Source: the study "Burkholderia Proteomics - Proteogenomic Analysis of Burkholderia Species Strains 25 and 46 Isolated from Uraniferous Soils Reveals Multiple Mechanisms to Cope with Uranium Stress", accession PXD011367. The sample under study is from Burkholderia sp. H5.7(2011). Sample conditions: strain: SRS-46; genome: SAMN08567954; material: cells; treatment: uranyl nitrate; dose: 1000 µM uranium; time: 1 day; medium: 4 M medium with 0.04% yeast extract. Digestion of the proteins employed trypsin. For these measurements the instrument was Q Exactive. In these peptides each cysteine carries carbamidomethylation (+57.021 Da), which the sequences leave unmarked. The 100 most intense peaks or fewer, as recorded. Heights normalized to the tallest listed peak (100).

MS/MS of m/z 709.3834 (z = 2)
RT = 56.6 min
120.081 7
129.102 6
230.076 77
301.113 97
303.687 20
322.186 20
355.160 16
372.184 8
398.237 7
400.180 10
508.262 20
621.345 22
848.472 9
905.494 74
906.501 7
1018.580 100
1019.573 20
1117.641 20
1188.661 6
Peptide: not identified
Precursor neutral mass: 1416.752 Da